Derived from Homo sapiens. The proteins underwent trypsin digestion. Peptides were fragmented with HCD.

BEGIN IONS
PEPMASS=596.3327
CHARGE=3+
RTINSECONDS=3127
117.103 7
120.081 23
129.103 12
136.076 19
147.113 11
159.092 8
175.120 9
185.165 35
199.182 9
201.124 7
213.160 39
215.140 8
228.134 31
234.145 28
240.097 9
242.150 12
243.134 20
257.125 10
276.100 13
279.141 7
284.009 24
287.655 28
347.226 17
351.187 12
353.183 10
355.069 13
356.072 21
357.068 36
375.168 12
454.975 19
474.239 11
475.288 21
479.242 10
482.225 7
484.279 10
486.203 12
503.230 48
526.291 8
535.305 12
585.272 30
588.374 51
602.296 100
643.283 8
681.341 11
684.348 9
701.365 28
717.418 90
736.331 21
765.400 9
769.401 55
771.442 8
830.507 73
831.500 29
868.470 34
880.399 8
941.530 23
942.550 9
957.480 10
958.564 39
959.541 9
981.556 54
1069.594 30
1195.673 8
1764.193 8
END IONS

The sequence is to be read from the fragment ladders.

Neutral precursor mass: 1785.976 Da, from m/z 596.3327 at charge 3+.

y ladder, starting at 19.018 for water plus a proton, read from the C-terminus:
y1 147.113: +128.095 = K
y2 234.145: +87.032 = S
y3 347.226: +113.081 = L/I
y4 475.288: +128.062 = Q
y5 588.374: +113.086 = L/I
y6 717.418: +129.044 = E
y7 830.507: +113.089 = L/I
y8 958.564: +128.057 = Q
From the final y ion to the whole peptide (MH+): 828.42 = an unread stretch

b ladder as read from the N-terminus, with a proton (1.007) as the base:
b2 228.134: +227.127 = possibly A + R, or L/I + N, or Q + V
b3 375.168: +147.034 = M(+15.99)
b4 503.230: +128.062 = Q
b5 602.296: +99.066 = V
b6 701.365: +99.069 = V
b8 957.480: +256.115 = perhaps Q + Q

Across the two ladders, b 701.365 to the complement of y 958.564: 128.06 = Q

What the steps support is {227.127}M[Oxidation]QVVQQLELQLSK; they leave the rest open. Each L may be isoleucine.

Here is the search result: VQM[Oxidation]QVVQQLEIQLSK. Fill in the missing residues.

VQ weighs 227.127, for the gap of 227.127.
Its calculated mass is 1785.966 Da, and the precursor gives 1785.976.

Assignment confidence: 0.99
Annotated peaks: y1 at 147.113, y2 at 234.145, y3 at 347.226, y4 at 475.288, y5 at 588.374, y6 at 717.418, y7 at 830.507, y8 at 958.564, b2 at 228.134, b3 at 375.168, b4 at 503.230, b5 at 602.296, b6 at 701.365, b8 at 957.480, y1-H2O at 129.103, y8-NH3 at 941.530, y9-NH3 at 1069.594, y9-NH3++ at 535.305, b4-NH3 at 486.203, b5-NH3 at 585.272, b6-NH3 at 684.348, LS internal at 201.124, LE-CO internal at 215.140, QL internal at 242.150, LE internal at 243.134, QQ internal at 257.125, QM[Oxidation] internal at 276.100, M[Oxidation]QVV internal at 474.239, QLEI internal at 484.279